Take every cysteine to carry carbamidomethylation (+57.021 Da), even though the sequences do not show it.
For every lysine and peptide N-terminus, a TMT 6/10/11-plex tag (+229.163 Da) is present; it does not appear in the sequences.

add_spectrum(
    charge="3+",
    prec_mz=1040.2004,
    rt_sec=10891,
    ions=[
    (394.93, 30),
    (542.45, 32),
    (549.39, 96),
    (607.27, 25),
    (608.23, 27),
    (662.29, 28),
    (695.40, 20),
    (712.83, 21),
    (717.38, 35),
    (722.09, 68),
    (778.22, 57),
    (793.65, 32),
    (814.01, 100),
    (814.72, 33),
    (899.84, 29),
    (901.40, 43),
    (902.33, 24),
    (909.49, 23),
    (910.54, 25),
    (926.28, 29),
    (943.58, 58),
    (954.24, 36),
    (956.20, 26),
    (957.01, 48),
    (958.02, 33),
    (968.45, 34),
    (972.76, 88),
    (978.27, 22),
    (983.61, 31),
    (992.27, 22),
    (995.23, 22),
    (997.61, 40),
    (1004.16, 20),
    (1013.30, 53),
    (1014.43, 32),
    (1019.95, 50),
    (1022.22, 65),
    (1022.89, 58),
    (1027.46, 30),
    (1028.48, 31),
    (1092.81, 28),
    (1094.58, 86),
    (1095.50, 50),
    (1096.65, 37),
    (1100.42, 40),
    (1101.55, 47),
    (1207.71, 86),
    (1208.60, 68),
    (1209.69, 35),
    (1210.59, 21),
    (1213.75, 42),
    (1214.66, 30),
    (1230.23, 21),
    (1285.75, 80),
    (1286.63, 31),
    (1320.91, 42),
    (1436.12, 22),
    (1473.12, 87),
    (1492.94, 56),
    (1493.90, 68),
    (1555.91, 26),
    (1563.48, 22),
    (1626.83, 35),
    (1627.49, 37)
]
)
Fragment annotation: 814.01 is b(13)++; 549.39 is y(4); 972.76 is b(7); 1473.12 is b(25)++; 1207.71 is y(10); 1094.58 is y(9); 1285.75 is b(22)++; 1208.60 is y(10) M+1; 1492.94 is y(13); 1013.30 is b(17)++; 1095.50 is y(9) M+1; 901.40 is b(6); 1213.75 is b(9); 1320.91 is y(11); 1626.83 is b(13); 717.38 is b(4); 793.65 is y(6); 1214.66 is b(9) M+1; 899.84 is b(15)++; 662.29 is y(5); 1555.91 is b(12); 902.33 is b(6) M+1; 1004.16 is b(17)-H2O++
Leading candidate: M[Oxidation]PENALAQINDLAN[Deamidated]GILGEDMINFLR
Confidence in the match: 75%
Close rivals: none found
Observed mass: 3117.579 Da

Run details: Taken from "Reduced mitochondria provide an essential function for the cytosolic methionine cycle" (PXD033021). Biological source: Paratrimastix pyriformis. The protease used was trypsin. Fragment spectra were generated by CID and measured on Orbitrap Fusion. Fragment m/z values are accurate only to about 0.5.